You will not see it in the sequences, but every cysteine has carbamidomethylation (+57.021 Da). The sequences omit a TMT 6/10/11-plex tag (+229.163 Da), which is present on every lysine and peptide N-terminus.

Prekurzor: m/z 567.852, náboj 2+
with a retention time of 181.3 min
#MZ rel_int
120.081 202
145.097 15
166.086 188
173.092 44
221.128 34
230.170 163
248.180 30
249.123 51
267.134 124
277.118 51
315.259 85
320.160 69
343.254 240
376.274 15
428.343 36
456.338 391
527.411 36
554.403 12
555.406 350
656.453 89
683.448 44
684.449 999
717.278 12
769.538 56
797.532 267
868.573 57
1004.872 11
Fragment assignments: imm. F (120.081); internal AT-CO (145.097); y1 (166.086); internal AT (173.092); intact tag (230.170); y2-H2O (249.123); y2 (267.134); a1 (315.259); y3-H2O (320.160); b1 (343.254); a2 (428.343); b2 (456.338); a3 (527.411); b3 (555.406); a4 (656.453); b4 (684.449); a5 (769.538); b5 (797.532); b6 (868.573)
Best candidate: ILVELATF
Assignment confidence: near certain
Competing matches: -
Mods: only the fixed ones; Molecular formula: C52[13C]4H92N9[15N]O14; Bond coverage: 7 of 7; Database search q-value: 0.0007; Source protein: Myoferlin (MYOF, Q9NZM1); Taxon: Homo sapiens; Neutral mass: 1133.689 Da; Termini: one end was not made by the enzyme

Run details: The sample was taken from Homo sapiens. Conditions of this sample: material: lung tissue; clinical group: never-smoker lung adenocarcinoma without EGFR or ALK alteration; extract: tryptic peptides, high-pH reversed-phase fraction, global proteome; fraction: 19. Proteolysis: trypsin. Mass spectrometer Q Exactive, fragmentation HCD.